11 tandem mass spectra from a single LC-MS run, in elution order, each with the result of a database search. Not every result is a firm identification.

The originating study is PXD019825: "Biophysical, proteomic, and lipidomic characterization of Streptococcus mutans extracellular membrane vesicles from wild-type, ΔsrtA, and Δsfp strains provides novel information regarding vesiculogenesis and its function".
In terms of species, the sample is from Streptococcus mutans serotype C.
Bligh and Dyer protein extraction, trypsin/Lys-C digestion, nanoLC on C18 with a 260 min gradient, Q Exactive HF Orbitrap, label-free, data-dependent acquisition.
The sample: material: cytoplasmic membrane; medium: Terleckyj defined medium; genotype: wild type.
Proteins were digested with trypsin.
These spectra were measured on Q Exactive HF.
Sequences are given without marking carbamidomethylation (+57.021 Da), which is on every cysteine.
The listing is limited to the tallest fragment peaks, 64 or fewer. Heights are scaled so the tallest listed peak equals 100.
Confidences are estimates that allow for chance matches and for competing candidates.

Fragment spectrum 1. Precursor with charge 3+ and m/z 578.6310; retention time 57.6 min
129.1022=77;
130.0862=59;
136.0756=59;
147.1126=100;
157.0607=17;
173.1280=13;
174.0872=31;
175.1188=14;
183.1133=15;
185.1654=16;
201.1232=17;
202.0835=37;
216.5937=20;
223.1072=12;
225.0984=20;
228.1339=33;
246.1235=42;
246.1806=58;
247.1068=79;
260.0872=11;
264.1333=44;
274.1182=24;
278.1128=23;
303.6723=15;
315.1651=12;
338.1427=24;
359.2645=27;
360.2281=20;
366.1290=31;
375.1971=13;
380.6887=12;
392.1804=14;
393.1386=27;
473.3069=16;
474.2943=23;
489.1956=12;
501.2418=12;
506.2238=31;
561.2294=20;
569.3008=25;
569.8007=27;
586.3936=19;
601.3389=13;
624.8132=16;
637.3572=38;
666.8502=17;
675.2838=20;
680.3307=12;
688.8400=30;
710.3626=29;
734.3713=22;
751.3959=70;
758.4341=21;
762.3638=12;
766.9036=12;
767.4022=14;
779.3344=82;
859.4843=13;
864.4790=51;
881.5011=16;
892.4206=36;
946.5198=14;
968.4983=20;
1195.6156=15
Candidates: none found

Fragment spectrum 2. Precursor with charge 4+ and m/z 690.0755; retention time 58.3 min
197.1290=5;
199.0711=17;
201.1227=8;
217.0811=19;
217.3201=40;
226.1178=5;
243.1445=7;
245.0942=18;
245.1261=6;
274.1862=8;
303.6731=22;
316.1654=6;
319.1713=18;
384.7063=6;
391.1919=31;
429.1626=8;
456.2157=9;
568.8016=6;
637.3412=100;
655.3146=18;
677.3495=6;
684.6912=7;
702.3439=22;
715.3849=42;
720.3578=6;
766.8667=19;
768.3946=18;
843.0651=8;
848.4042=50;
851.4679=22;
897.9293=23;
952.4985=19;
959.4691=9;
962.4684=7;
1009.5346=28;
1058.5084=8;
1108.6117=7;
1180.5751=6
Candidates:
1. ETSELCNKVYENGQLRDLTDTDR picked at isotope +1 (confidence 85%)
Fragment annotation: 391.1919 y3 | 429.1626 b4-H2O | 702.3439 y12++ | 720.3578 y6 | 766.8667 y13++ | 848.4042 y14++ | 897.9293 y15++

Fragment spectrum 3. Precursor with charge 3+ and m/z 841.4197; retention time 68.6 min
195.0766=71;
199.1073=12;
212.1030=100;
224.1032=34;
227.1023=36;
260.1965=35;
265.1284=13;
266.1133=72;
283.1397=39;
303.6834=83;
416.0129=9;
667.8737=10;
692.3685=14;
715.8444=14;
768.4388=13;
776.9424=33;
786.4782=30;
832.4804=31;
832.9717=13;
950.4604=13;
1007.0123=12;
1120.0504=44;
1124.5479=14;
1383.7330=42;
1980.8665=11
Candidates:
1. NPAPEISENGEPGEERELALELK picked at isotope +1 (confidence 90%)
Fragment annotation: 195.0766 b2-NH3 | 199.1073 PE-CO internal | 212.1030 b2 | 227.1023 PE internal | 260.1965 y2 | 265.1284 b3-H2O | 266.1133 b3-NH3 | 283.1397 b3 | 692.3685 y12++ | 950.4604 y17++ | 1007.0123 y18++ | 1120.0504 y20++ | 1383.7330 y12

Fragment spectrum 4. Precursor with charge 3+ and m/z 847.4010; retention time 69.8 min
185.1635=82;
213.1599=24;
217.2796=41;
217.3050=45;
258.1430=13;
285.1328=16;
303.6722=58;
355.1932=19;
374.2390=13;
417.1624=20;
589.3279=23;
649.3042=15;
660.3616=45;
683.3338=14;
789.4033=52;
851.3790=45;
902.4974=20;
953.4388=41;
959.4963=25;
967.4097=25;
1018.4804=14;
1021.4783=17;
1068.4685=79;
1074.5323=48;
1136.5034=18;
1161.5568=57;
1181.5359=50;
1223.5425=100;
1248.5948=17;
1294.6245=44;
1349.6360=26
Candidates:
1. LVSDDVYEAAQTSSN(deam)GLEASQVQK (confidence 90%)
Fragment annotation: 185.1635 a2 | 213.1599 b2 | 258.1430 y2-NH3 | 374.2390 y3 | 589.3279 y5 | 660.3616 y6 | 789.4033 y7 | 902.4974 y8 | 959.4963 y9 | 1074.5323 y10 | 1161.5568 y11 | 1248.5948 y12 | 1349.6360 y13

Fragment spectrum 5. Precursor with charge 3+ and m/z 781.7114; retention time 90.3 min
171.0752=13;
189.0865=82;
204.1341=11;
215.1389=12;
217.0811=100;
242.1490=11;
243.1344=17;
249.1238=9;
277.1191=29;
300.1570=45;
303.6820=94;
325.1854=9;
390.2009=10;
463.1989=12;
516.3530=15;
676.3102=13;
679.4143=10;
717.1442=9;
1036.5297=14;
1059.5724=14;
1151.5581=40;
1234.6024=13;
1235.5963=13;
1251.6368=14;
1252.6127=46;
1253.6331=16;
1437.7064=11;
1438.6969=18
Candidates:
1. SEIEGIFEWTN(deam)NNEYLQKK (confidence 70%)
2. SEIEGIFEWTNNN(deam)EYLQKK (confidence 10%)
3. SEIEGIFEWTNN(deam)NEYLQKK (confidence 5%)
Fragment annotation, assuming the first: 189.0865 a2 | 215.1389 EI-CO internal | 217.0811 b2 | 242.1490 LQ internal | 243.1344 EI internal | 249.1238 FE-CO internal | 277.1191 FE internal | 300.1570 IEG internal | 390.2009 IFE internal | 463.1989 FEW internal | 516.3530 y4 | 679.4143 y5 | 1036.5297 y8 | 1151.5581 y9 | 1234.6024 y10-H2O | 1235.5963 y10-NH3 | 1252.6127 y10 | 1438.6969 y11

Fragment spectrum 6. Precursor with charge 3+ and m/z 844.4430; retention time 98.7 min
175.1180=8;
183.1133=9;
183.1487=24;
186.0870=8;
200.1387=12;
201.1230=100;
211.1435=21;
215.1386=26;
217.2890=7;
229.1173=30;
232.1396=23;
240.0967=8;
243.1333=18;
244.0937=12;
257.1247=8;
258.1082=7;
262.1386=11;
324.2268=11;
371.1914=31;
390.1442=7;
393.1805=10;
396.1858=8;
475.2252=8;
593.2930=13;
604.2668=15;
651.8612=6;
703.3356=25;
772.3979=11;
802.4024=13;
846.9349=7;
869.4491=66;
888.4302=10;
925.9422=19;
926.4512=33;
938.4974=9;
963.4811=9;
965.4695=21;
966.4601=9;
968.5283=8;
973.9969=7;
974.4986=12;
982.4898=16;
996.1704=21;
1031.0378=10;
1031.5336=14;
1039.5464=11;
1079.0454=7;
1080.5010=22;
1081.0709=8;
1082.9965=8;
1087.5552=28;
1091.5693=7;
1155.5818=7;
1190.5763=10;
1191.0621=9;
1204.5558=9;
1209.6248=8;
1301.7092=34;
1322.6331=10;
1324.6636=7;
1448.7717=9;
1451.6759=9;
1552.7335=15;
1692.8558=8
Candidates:
1. IEQVNAALDQ(deam)FPLKEQISLMDK (confidence 55%)
2. IEQVN(deam)AALDQFPLKEQISLMDK (confidence 25%)
3. IEQVNAALDQFPLKEQISLMDK picked at isotope +1 (confidence 10%)
Fragment annotation, assuming the first: 215.1386 a2 | 243.1333 b2 | 257.1247 NAA internal | 262.1386 y2 | 371.1914 b3 | 393.1805 y3 | 593.2930 y5 | 846.9349 y14++ | 963.4811 y8 | 974.4986 y17++ | 1031.5336 y18++ | 1081.0709 y19++ | 1091.5693 y9 | 1209.6248 y21++ | 1301.7092 y11 | 1448.7717 y12 | 1692.8558 y14

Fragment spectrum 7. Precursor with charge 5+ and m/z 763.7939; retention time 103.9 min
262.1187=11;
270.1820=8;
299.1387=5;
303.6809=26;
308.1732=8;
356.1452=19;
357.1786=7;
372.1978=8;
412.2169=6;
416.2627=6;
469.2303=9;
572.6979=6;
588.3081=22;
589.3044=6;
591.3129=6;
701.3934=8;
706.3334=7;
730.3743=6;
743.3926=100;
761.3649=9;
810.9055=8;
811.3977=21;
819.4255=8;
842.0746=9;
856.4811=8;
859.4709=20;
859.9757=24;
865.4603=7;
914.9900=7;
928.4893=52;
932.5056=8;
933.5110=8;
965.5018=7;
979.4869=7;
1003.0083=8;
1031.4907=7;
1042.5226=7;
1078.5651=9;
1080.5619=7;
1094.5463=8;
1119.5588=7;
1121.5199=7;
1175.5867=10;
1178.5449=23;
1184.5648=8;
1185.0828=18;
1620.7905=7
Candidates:
1. AHVVYTHGLQDWNVKPNQVYYIFNALPEEIQK picked at isotope +1 (confidence 50%)
Fragment annotation: 308.1732 b3 | 356.1452 PEE internal | 357.1786 LQD internal | 372.1978 y6++ | 469.2303 LPEE internal | 743.3926 y6 | 761.3649 b13++ | 810.9055 b14++ | 856.4811 y7 | 1175.5867 b20++ | 1620.7905 b14

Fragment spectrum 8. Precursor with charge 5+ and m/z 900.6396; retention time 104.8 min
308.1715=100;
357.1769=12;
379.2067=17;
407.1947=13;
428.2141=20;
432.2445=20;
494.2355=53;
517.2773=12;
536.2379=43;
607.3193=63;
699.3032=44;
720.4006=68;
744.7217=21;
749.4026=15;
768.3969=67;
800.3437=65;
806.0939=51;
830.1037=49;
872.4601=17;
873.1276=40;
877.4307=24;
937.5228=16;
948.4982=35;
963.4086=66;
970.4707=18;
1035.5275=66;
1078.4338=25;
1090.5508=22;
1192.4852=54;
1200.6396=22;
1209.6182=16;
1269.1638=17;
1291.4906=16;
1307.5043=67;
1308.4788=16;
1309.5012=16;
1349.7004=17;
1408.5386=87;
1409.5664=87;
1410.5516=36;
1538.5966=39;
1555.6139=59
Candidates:
1. AVHADILPSGGDKKHYPIAFNALAQIDVFTDNDYTYEEMK picked at isotope +2 (confidence 75%)
2. AVHADILPSGGDKKHYPIAFN(deam)ALAQIDVFTDNDYTYEEMK picked at isotope +1 (confidence 20%)
Fragment annotation, assuming the first: 308.1715 b3 | 357.1769 QID internal | 379.2067 b4 | 407.1947 y3 | 428.2141 AQID internal | 494.2355 b5 | 536.2379 y4 | 607.3193 b6 | 699.3032 y5 | 720.4006 b7 | 744.7217 b21+++ | 768.3969 b22+++ | 800.3437 y6 | 806.0939 b23+++ | 872.4601 b25+++ | 948.4982 b27+++ | 963.4086 y7 | 1078.4338 y8 | 1192.4852 y9 | 1307.5043 y10 | 1408.5386 y11 | 1538.5966 y12-NH3 | 1555.6139 y12

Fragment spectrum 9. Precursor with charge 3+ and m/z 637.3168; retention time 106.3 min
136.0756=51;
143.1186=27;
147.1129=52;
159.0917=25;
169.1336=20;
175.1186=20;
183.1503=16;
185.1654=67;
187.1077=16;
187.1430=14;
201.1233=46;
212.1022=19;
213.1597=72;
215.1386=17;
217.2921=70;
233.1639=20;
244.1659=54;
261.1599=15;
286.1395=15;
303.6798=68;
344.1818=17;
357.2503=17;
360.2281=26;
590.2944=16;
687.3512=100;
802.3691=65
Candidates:
1. LVFLTFDDGVDPNMTPK picked at isotope +1 (confidence 90%)
Fragment annotation: 147.1129 y1 | 185.1654 a2 | 187.1430 LT-CO internal | 212.1022 PN internal | 213.1597 b2 | 215.1386 LT internal | 233.1639 FL-CO internal | 244.1659 y2 | 261.1599 FL internal | 344.1818 y6++ | 360.2281 b3 | 590.2944 y5 | 687.3512 y6 | 802.3691 y7

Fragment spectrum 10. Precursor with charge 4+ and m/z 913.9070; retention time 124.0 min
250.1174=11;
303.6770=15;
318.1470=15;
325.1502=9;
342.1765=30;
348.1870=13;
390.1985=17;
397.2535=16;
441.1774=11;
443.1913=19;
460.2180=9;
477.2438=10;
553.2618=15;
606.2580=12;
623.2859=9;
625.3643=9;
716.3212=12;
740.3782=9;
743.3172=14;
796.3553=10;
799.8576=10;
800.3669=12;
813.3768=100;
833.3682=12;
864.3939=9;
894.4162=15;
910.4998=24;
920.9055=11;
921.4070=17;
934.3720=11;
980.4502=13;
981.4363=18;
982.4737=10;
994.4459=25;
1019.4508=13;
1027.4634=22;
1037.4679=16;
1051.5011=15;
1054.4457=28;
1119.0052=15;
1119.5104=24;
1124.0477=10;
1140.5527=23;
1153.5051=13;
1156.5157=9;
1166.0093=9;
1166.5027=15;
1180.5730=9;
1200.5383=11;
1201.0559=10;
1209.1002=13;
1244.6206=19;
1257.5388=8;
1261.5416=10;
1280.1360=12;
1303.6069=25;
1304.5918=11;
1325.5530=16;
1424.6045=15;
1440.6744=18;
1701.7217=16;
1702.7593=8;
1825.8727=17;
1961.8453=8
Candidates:
1. ANFNGRDPFGNMDDIFNQLMGNMGGYNSENRR picked at isotope +1 (confidence 55%)
Fragment annotation: 743.3172 y13++ | 799.8576 y14++ | 920.9055 y16++ | 921.4070 y7-NH3 | 994.4459 y17++ | 1019.4508 b9 | 1166.0093 y20++ | 1166.5027 y10-NH3

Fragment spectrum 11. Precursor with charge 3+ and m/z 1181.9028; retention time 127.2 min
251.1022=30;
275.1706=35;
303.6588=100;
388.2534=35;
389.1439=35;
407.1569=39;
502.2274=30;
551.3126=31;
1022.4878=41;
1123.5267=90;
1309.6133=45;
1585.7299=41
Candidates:
1. SYSSIFSTLNTKSEIEGIFEWTNNNEYLQK picked at isotope +1 (confidence 80%)
2. SYSSIFSTLN(deam)TKSEIEGIFEWTNNNEYLQK (confidence 10%)
Fragment annotation, assuming the first: 251.1022 b2 | 275.1706 y2 | 388.2534 y3 | 407.1569 b4-H2O | 551.3126 y4 | 1022.4878 y8 | 1123.5267 y9 | 1309.6133 y10 | 1585.7299 y12